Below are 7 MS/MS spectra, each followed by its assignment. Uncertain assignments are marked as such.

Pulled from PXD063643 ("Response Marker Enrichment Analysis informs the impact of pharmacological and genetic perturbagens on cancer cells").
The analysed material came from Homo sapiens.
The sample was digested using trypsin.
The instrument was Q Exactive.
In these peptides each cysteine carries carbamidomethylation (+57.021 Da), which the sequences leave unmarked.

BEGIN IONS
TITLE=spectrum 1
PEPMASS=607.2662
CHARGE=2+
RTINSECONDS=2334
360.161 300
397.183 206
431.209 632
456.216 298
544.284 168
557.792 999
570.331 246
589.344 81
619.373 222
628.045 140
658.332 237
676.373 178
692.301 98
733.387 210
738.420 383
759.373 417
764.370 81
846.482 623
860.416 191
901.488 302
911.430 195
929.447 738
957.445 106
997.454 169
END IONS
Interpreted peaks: y3 360.16; y4 431.21; y5 544.28; y6 658.33; y7 759.37; y8 860.42; y9-H3PO4 929.45
Putative IDs:
1. SVS(ph)TTNIAGHF - 50%
2. S(ph)VSTTNIAGHF - 45%
The peaks do not settle the modification site.

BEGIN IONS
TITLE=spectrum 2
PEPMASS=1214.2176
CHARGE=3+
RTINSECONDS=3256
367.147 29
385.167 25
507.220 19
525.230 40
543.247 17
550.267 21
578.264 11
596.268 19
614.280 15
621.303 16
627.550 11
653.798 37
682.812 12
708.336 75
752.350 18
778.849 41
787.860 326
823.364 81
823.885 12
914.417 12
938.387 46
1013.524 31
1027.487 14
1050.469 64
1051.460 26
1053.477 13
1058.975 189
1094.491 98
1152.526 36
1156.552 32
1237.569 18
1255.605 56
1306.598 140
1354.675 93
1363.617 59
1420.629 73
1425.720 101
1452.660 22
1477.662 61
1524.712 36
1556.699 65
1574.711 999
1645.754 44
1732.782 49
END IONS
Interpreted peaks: none made
Putative IDs: no peptide assigned

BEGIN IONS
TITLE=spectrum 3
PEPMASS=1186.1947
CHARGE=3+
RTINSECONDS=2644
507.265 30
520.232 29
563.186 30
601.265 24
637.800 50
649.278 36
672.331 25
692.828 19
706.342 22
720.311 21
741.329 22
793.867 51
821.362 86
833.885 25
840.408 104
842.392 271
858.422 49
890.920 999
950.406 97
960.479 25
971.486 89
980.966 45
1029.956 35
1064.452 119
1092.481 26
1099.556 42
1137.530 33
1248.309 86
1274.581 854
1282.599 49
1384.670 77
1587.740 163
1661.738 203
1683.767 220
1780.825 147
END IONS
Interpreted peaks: none made
Putative IDs: no reliable match

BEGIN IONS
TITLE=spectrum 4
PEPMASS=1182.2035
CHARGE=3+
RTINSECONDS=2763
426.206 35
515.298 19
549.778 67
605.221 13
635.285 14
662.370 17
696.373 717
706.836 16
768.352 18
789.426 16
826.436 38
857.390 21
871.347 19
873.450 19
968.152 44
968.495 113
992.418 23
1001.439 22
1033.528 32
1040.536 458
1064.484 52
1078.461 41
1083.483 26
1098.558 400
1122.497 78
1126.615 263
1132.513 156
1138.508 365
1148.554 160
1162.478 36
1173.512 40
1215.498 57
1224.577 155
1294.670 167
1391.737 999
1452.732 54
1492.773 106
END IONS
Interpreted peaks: y9^2 549.78; y12^2 696.37; b8 871.35; y7 873.45; y9 1098.56; b11 1215.50; y11 1294.67; y12 1391.74; y13 1492.77
Putative IDs:
1. DSSTSYTETKDPS(ph)SGQEVATPPVPQLQVCEPK selected as M+2 - 25%
2. DSSTSYTETKDPSS(ph)GQEVATPPVPQLQVCEPK selected as M+2 - 20%
3. other - 55%
The peaks do not settle the modification site.

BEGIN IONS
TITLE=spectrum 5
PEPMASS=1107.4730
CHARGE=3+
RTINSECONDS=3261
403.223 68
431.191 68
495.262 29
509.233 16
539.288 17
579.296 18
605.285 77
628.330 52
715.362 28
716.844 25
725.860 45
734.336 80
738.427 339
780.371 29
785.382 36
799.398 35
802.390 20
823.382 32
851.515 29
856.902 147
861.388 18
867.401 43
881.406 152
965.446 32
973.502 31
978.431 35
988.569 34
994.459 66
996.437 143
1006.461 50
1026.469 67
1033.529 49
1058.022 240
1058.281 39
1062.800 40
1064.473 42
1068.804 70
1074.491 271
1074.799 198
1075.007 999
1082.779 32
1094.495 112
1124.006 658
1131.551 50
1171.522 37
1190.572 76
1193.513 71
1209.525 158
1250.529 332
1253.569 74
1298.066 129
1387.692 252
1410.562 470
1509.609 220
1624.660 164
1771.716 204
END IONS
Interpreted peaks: y3 403.22; y5 605.29; b5 628.33; b6 715.36; b12-H2O^2 716.84; b12^2 725.86; y6 734.34; b7-NH3 785.38; b13^2 799.40; b7 802.39; b14^2 856.90; y7 881.41; b8 965.45; y8-H2O 978.43; y8 996.44; b17-NH3^2 1006.46; y18-H3PO4^2 1064.47; precursor-H3PO4^3 1074.49; b9 1094.50; y10-H3PO4 1193.51; b10 1209.53; y11-H3PO4 1250.53; y12-H3PO4 1410.56; y13-H3PO4 1509.61; y14-H3PO4 1624.66; y15-H3PO4 1771.72
Putative IDs:
1. KEEQLSSYEDKLFDVCGS(ph)QDFESDLDR selected as M+1 - 99%
Elemental formula: C137H208N35O57PS; Calculated monoisotopic mass: 3318.3912 Da; Bonds covered: 14 of 26

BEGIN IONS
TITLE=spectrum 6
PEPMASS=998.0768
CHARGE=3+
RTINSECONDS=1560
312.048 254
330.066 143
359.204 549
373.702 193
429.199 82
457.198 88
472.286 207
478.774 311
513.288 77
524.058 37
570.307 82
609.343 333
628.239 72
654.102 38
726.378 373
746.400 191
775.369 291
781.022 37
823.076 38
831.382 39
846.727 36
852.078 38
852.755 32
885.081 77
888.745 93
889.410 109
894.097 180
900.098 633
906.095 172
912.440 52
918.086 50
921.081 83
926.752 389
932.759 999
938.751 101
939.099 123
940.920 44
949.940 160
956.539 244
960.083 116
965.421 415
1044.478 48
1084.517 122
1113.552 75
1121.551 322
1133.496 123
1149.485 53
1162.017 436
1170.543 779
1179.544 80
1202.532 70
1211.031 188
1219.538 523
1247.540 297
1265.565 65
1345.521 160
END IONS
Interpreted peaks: y3 359.20; y6^2 373.70; b6-H3PO4 457.20; y4 472.29; y8^2 478.77; y9-H3PO4^2 513.29; y10-H3PO4^2 570.31; y5 609.34; y13-H3PO4^2 726.38; y6 746.40; y13^2 775.37; y8 956.54; precursor-H3PO4^3 965.42; y21-H3PO4^2 1170.54; y21-NH3^2 1211.03; y21^2 1219.54; b14-H3PO4 1345.52
Putative IDs:
1. S(ph)GSGSVGNGSSRYS(ph)PSQNS(ph)PIHHIPSR - 30%
2. SGS(ph)GSVGNGSSRYS(ph)PSQNS(ph)PIHHIPSR - 20%
3. SGSGS(ph)VGNGSSRYS(ph)PSQNS(ph)PIHHIPSR - 10%
4. S(ph)GSGSVGNGSS(ph)RYSPSQNS(ph)PIHHIPSR - 5%
5. other - 35%
The peaks do not settle the modification site.

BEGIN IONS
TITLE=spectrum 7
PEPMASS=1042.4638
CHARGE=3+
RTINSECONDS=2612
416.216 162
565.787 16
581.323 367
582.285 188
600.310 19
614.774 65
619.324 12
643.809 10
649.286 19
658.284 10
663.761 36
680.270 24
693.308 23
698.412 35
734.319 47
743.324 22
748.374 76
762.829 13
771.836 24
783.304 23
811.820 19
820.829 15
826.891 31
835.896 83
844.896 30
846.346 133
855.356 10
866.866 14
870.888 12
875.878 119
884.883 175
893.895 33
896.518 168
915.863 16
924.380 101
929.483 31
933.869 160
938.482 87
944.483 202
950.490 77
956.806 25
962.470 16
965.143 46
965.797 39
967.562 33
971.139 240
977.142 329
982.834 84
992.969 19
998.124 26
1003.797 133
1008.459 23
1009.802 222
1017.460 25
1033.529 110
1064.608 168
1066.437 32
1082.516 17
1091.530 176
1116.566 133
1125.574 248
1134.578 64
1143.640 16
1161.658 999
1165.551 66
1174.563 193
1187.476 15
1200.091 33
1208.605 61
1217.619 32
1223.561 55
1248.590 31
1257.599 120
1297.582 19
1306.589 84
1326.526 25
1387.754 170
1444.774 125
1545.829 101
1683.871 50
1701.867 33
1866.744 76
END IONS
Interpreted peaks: y11^2 581.32; b11-H3PO4^2 614.77; b11^2 663.76; b6 680.27; y6 698.41; b15-H3PO4^2 820.83; b8-H3PO4 846.35; y8 896.52; y18-H3PO4^2 929.48; b17-H3PO4^2 933.87; y9 967.56; precursor-H3PO4^3 1009.80; y10 1064.61; b20-H3PO4^2 1066.44; y20-H2O^2 1082.52; y20^2 1091.53; y11-H2O 1143.64; y11 1161.66; y22-H3PO4^2 1174.56; y22^2 1223.56; y24-H3PO4^2 1306.59; b11 1326.53; y13 1387.75; y14 1444.77; y15 1545.83; y17-H3PO4 1701.87; b17-H3PO4 1866.74
Putative IDs:
1. SATRPS(ph)PS(ph)PERS(ph)STGPEPPAPTPLLAER - 45%
2. SATRPS(ph)PS(ph)PERSS(ph)TGPEPPAPTPLLAER - 35%
3. other - 20%
The peaks do not settle the modification site.